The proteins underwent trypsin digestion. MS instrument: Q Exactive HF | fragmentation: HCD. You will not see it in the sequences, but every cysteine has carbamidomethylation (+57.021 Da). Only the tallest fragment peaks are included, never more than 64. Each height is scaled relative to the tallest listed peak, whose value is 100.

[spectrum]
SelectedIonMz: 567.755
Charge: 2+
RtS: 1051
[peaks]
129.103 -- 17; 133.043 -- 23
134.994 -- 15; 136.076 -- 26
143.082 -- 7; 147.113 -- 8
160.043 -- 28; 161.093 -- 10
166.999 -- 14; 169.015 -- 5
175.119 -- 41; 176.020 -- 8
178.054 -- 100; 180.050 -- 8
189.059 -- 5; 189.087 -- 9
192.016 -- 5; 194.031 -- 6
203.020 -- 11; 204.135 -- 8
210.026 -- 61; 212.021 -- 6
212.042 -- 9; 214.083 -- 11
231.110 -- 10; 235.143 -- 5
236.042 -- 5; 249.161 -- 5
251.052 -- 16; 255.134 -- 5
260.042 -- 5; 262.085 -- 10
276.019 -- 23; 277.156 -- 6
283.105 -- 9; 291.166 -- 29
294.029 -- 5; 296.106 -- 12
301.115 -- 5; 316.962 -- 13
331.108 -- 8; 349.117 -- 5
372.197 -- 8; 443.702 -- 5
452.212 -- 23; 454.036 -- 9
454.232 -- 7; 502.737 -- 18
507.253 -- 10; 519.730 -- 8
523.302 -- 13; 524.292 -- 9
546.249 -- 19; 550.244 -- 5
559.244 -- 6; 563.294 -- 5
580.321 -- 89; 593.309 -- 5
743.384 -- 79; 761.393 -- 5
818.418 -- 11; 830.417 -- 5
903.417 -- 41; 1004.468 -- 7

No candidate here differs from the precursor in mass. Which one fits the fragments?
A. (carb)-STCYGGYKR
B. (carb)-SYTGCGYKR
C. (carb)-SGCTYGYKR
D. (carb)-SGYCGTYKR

Final answer: A, (carb)-STCYGGYKR. b and y ions that find a matching peak: 9 for A, 4 for B, 4 for C and 3 for D.

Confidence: highly likely, 85%
Fragment assignments: y1 = 175.12; y4 = 523.30; y5 = 580.32; y6 = 743.38; y6^2+ = 372.20; y7 = 903.42; y7^2+ = 452.21; y8 = 1004.47; y8^2+ = 502.74; y5-17 = 563.29; y7-17^2+ = 443.70; b2-18 = 214.08; parent-17^2+ = 559.24; Imm-C(cam) = 133.04; Imm-Y = 136.08